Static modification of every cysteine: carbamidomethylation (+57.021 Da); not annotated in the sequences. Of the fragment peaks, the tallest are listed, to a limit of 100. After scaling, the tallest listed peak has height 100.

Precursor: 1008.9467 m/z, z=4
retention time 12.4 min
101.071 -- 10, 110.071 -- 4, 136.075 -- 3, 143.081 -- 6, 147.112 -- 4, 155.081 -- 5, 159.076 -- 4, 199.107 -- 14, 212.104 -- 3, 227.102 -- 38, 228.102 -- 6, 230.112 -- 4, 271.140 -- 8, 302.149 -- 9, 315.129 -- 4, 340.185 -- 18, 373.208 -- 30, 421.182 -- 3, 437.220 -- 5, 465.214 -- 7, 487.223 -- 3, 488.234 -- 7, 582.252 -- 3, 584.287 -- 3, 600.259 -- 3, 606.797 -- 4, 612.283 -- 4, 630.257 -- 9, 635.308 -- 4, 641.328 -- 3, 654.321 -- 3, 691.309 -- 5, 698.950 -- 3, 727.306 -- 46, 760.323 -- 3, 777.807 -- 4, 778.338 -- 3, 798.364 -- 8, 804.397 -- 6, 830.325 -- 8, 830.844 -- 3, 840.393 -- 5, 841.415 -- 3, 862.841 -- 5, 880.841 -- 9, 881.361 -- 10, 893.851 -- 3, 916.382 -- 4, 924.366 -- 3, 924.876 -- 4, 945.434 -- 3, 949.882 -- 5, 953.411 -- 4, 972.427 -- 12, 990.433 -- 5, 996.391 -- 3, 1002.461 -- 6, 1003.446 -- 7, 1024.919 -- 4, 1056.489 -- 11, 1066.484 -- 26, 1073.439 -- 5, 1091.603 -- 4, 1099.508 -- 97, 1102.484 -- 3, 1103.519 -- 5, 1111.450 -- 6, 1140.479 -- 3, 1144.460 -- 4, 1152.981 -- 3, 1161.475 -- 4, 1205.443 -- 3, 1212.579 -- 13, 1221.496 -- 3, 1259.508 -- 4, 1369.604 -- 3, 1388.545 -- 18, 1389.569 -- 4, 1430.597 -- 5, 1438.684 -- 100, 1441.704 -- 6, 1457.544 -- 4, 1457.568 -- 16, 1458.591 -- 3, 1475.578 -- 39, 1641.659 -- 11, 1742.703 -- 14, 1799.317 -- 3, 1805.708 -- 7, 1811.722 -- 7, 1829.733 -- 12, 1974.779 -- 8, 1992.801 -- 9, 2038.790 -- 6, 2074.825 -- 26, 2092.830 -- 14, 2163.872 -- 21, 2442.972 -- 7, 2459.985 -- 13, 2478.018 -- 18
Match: AAQPAHDSGHGDDESPSTSSGTAGTSSVPELPGFYFDPEK, 0.99
Formula: C172H250N46O67; Share of listed intensity explained: 75%; Cleavages seen: 25 of 39; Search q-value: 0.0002
Peak annotations:
1438.684	y12
1099.508	y9
727.306	int. PGFYFD
1475.578	b15
227.102	int. PE
373.208	y3
2074.825	b22-H2O
2163.872	b23
1388.545	b14
2478.018	b27-H2O
340.185	int. PEL
1457.568	b15-H2O
2092.830	b22
199.107	int. PE-CO
1742.703	b18-H2O
1212.579	y10
972.427	b10
1829.733	b19-H2O
1641.659	b17-H2O
101.071	Q immonium
302.149	int. PGF
630.257	b13^2
271.140	b3
798.364	y6
830.325	b17^2
1974.779	b21-NH3
488.234	y4
465.214	int. PGFY
1002.461	y8
143.081	b2
1073.439	b23-H2O^2
691.309	b7
155.081	int. PG
1144.460	b12
147.112	y1
159.076	int. GT
612.283	int. PGFYF
1259.508	b13
1161.475	b25^2
606.797	y10^2
777.807	b16-H2O^2
635.308	y5
230.112	int. GTA
110.071	H immonium
421.182	int. PAHD
996.391	b21^2
136.075	Y immonium
924.366	b19^2
945.434	y7
1152.981	b25-NH3^2
641.328	int. PELPGF
760.323	b8-H2O
778.338	b8
212.104	int. GTA-H2O

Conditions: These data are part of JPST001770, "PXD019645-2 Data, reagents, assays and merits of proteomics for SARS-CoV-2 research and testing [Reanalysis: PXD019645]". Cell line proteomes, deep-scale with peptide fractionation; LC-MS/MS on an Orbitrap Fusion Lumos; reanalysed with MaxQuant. The protein sample was treated with trypsin for digestion. The peptides were measured on Orbitrap Fusion Lumos.